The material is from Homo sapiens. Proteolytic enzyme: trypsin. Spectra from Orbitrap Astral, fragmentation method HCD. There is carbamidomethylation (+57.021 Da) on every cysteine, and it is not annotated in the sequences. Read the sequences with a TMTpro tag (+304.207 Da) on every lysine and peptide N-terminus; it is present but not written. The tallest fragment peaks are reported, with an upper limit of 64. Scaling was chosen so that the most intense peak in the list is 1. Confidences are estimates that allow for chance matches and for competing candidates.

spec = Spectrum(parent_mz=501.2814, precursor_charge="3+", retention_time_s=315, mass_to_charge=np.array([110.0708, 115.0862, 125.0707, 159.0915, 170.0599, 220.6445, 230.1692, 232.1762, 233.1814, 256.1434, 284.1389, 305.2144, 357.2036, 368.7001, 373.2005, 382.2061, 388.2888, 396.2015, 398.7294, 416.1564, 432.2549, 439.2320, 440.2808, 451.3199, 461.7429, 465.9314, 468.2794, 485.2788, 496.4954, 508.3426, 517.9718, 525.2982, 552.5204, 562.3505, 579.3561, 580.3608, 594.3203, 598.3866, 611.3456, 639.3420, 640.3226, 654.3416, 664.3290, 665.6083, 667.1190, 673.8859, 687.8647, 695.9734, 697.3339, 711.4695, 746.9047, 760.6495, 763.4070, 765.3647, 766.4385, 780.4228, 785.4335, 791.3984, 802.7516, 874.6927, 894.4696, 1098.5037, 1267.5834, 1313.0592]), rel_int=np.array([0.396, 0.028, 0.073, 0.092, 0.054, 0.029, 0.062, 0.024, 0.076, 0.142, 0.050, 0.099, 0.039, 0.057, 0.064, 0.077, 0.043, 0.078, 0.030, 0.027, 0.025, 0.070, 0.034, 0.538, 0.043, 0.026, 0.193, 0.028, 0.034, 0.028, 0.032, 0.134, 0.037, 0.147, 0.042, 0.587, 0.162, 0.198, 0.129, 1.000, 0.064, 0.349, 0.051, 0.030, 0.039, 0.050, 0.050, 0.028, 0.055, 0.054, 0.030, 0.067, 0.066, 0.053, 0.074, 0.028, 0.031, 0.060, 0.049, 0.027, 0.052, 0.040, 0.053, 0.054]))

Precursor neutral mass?
Mass (neutral) 1500.822 Da, computed as (m/z − 1.00728) × 3.

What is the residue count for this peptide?
A total of 7 residues.

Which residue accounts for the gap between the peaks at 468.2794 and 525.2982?
The step is 57.0188; glycine (G) has residue mass 57.0215 and matches it.

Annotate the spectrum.
159.09 Imm-W; 256.14 internal PW-CO; 284.14 internal PW; 305.21 tag ion; 432.25 y4++; 440.28 a1; 451.32 y1; 468.28 b1; 525.30 b2; 562.35 y2-H2O; 580.36 y2; 611.35 a3; 639.34 b3; 766.44 y3

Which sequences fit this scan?
YGNPWEK
Reliability: confident, 99%
Runners-up: nothing close